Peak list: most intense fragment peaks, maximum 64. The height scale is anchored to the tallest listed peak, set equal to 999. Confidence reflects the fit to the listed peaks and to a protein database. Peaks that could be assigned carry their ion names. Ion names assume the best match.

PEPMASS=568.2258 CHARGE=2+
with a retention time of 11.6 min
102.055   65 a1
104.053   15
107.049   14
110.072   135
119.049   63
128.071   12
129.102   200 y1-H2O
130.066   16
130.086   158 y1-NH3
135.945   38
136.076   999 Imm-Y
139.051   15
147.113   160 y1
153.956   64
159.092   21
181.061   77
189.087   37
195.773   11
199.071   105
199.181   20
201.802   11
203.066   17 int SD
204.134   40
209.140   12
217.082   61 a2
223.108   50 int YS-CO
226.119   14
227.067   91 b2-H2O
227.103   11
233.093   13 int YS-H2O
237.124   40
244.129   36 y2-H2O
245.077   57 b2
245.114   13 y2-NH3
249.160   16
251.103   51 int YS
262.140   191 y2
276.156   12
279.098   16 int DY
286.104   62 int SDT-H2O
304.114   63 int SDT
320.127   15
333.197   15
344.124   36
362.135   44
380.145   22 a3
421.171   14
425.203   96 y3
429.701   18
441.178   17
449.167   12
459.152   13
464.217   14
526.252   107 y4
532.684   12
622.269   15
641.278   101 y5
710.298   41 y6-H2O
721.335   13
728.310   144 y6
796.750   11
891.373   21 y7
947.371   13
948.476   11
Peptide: EDYSDTYDK
How sure: almost certain
Mods: none
Chemical formula: C48H66N10O22
Error: +1.5 ppm
Explained intensity: 73%
Bond coverage: 7 of 8
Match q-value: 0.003
Peptide ends: one end was not made by the enzyme
Order not fixed by the main ion series: E1-D2

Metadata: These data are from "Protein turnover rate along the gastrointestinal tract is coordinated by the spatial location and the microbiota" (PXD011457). The biological source of the sample is Mus musculus. Conditions of this sample: fraction: SAX fraction pH 3. Protease for the digest: trypsin. The spectra were recorded with HCD fragmentation.